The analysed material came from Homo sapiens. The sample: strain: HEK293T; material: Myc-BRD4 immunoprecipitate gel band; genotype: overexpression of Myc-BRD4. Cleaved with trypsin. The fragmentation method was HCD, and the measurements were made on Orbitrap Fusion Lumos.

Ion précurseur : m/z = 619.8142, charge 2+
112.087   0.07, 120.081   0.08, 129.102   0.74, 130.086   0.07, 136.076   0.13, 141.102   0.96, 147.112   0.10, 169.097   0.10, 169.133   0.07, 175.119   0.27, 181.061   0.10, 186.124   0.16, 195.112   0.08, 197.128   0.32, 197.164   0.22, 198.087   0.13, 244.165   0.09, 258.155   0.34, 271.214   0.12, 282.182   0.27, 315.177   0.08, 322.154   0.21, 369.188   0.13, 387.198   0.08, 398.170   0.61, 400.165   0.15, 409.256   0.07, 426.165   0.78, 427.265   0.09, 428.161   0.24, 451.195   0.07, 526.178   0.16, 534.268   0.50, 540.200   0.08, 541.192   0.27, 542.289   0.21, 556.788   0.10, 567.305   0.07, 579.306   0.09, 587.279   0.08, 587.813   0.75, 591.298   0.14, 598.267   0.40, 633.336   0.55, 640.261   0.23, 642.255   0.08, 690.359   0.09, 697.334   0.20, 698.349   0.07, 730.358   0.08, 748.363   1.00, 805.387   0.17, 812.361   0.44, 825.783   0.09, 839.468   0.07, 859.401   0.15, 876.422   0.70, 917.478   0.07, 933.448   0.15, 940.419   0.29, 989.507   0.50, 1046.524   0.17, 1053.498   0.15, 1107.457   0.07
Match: K[Carbamidomethyl]LQDVFEM[Oxidation]R (confidence 0.55) / [Carbamidomethyl]-KLQDVFEM[Oxidation]R (confidence 0.35)
Localization is not certain.
Precursor neutral mass: 1237.614 Da
Ion assignments (best match):
112.087   0.07 = imm(R-NH3), 120.081   0.08 = imm(F), 129.102   0.74 = ?, 130.086   0.07 = ?, 136.076   0.13 = ?, 141.102   0.96 = ?, 147.112   0.10 = ?, 169.097   0.10 = ?, 169.133   0.07 = ?, 175.119   0.27 = y1, 181.061   0.10 = ?, 186.124   0.16 = ?, 195.112   0.08 = ?, 197.128   0.32 = ?, 197.164   0.22 = ?, 198.087   0.13 = ?, 244.165   0.09 = ?, 258.155   0.34 = y2-CH4SO, 271.214   0.12 = a2, 282.182   0.27 = b2-NH3, 315.177   0.08 = ?, 322.154   0.21 = y2, 369.188   0.13 = ?, 387.198   0.08 = y3-CH4SO, 398.170   0.61 = y6-NH3++, 400.165   0.15 = ?, 409.256   0.07 = b3-H2O, 426.165   0.78 = ?, 427.265   0.09 = b3, 428.161   0.24 = ?, 451.195   0.07 = y3, 526.178   0.16 = ?, 534.268   0.50 = y4-CH4SO, 540.200   0.08 = ?, 541.192   0.27 = ?, 542.289   0.21 = b4, 556.788   0.10 = ?, 567.305   0.07 = ?, 579.306   0.09 = ?, 587.279   0.08 = ?, 587.813   0.75 = precursor-CH4SO++, 591.298   0.14 = ?, 598.267   0.40 = y4, 633.336   0.55 = y5-CH4SO, 640.261   0.23 = ?, 642.255   0.08 = ?, 690.359   0.09 = ?, 697.334   0.20 = y5, 698.349   0.07 = ?, 730.358   0.08 = ?, 748.363   1.00 = y6-CH4SO, 805.387   0.17 = ?, 812.361   0.44 = y6, 825.783   0.09 = ?, 839.468   0.07 = ?, 859.401   0.15 = ?, 876.422   0.70 = y7-CH4SO, 917.478   0.07 = b7, 933.448   0.15 = ?, 940.419   0.29 = y7, 989.507   0.50 = y8-CH4SO, 1046.524   0.17 = ?, 1053.498   0.15 = y8, 1107.457   0.07 = ?